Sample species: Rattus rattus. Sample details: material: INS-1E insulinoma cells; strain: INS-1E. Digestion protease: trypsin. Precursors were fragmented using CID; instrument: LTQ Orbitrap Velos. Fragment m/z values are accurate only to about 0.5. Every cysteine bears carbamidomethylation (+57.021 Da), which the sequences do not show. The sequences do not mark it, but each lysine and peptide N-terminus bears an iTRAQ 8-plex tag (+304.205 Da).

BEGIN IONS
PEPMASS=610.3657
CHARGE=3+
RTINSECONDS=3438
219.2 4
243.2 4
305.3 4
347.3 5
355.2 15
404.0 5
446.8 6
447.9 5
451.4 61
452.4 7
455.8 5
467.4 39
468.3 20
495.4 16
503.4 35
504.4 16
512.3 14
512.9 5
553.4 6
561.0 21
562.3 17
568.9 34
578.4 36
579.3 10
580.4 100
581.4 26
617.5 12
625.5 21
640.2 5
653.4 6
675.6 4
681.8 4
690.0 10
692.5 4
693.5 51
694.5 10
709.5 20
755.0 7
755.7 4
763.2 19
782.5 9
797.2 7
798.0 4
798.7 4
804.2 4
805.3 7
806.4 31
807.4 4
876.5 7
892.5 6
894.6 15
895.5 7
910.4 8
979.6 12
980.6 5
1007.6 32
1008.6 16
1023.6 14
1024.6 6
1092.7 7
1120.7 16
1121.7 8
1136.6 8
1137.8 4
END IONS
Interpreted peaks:
* 451.4 = y1 +K
* 692.5 = y3 +QI
* 910.4 = y5 +FA
* 455.8 = y5^2
* 1023.6 = y6 +I
* 512.3 = y6^2
* 1136.6 = y7 +L
* 568.9 = y7^2
* 693.5 = b3 +ECV
* 806.4 = b4 +L
* 690.0 = b9^2
* 452.4 = y1 isotope
* 694.5 = b3 isotope
* 807.4 = b4 isotope
* 1024.6 = y6 isotope
Assignment: ECVLIFAQIK
Certainty: moderate, 65%
Other contenders: ECVLIFAIQK (very weak, 15%); FAMAQGLIELK (very weak, 5%)
Observed mass: 1828.075 Da